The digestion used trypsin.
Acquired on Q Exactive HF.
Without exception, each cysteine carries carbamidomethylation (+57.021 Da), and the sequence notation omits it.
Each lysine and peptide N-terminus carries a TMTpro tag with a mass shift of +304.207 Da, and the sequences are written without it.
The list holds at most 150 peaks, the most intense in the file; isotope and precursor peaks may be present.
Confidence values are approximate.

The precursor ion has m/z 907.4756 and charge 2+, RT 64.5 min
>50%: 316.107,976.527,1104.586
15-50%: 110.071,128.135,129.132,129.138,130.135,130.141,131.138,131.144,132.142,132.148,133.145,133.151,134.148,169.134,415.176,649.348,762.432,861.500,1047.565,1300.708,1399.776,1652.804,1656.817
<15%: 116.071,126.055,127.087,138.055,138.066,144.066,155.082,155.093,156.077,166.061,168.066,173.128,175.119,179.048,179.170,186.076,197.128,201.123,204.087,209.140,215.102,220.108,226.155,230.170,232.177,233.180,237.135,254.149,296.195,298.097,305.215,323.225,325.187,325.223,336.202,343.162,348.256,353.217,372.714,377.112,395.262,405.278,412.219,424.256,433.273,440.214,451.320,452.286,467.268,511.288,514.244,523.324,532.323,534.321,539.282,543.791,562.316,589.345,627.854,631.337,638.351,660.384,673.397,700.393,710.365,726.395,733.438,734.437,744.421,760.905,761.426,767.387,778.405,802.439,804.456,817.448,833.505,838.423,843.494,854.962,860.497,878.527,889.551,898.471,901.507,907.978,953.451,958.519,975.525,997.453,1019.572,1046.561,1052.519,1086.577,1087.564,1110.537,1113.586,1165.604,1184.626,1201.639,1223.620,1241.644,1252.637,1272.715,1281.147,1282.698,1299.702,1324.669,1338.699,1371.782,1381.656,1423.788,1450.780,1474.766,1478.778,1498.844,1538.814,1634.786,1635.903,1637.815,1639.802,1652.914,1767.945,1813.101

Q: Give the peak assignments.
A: b8 1104.59; y2 316.11; b6 976.53; imm. H 110.07; reporter ion 132.14; reporter ion 131.14; reporter ion 133.15; b7 1047.57; reporter ion 128.14; b4 762.43; reporter ion 129.13; b5 861.50; reporter ion 130.14; reporter ion 130.14; reporter ion 129.14; reporter ion 134.15; reporter ion 131.14; reporter ion 132.15; reporter ion 133.15; b10 1300.71; b11 1399.78; y3 415.18; b3 649.35; int PV-CO 169.13; int VH 237.14; y8 838.42; b12 1498.84; b9 1201.64; b1 433.27; b2 562.32; a10 1272.72; y1 179.05; y4 514.24; y2-H2O 298.10; a4 734.44; y7 767.39; int PVV 296.20; int PV 197.13; b4-H2O 744.42; y9 953.45; intact tag 305.22; y6 710.37; b8-H2O 1086.58; int GPV 254.15; y10 1052.52; b13 1635.90; int VVH 336.20; int GP 155.08; b10-H2O 1282.70; b3-H2O 631.34; y12 1252.64; int VH-CO 209.14; a11 1371.78; int GPVV 353.22; int PVVV 395.26; parent-H2O^2+ 898.47; int GP-CO 127.09; a1 405.28; int SI-CO 173.13; a7 1019.57; a2 534.32; int SI 201.12; a5 833.51; int VDAG 343.16; b6-H2O 958.52; int AGPV 325.19; int VD 215.10; y11 1165.60; b8-NH3 1087.56; int PVVVH 532.32; b5-H2O 843.49

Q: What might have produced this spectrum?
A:
- QESIVDAGPVVVHC, very strong, 99%

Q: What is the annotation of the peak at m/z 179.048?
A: m/z 179.048 is assigned as y1, that is, the last residue (C), charge 1+.